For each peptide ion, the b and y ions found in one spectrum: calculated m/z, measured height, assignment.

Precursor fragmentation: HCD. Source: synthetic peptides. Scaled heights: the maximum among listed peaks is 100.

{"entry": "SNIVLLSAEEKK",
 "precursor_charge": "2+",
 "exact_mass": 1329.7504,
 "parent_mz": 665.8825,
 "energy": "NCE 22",
 "m_z": [1184.652,1129.683,1056.557,1016.599,927.515,917.530,804.446,798.472,727.435,691.362,640.403,622.366,604.330,565.345,533.293,527.319,508.803,459.269,414.235,404.250,315.166,275.208,202.082,147.113],
 "i": [4,10,10,66,6,92,68,3,7,80,26,9,20,41,8,43,12,1,66,11,100,26,76,14],
 "annotation": ["b11","y10","b10","y9","b9","y8","y7","b8","b7","y6","b6","y11 2+","y5","y10 2+","y4","b5","y9 2+","y8 2+","b4","y3","b3","y2","b2","y1"]}

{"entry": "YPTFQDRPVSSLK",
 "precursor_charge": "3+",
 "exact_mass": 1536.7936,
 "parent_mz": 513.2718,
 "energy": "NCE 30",
 "m_z": [1176.637,1029.569,901.510,786.483,687.872,639.346,588.822,515.288,451.259,434.261,393.745,347.229,261.123,260.197,147.113],
 "i": [2,4,1,3,100,94,37,12,2,4,4,1,8,4,14],
 "annotation": ["y10","y9","y8","y7","y12 2+","y11 2+","y10 2+","y9 2+","y8 2+","y4","y7 2+","y3","b2","y2","y1"]}

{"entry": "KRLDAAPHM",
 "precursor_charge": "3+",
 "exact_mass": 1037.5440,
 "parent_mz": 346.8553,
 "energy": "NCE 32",
 "m_z": [655.389,584.352,526.244,513.314,455.207,398.287,384.170,328.198,292.679,287.117,150.058],
 "i": [31,22,9,17,7,12,74,6,13,100,30],
 "annotation": ["b6","b5","y5","b4","y4","b3","y3","b6 2+","b5 2+","y2","y1"]}

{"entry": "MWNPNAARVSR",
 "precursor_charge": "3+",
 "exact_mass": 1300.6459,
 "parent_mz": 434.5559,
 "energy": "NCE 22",
 "m_z": [585.810,492.770,435.749,432.170,387.222,318.127,175.119],
 "i": [55,100,43,3,1,15,1],
 "annotation": ["y10 2+","y9 2+","y8 2+","b3","y7 2+","b2","y1"]}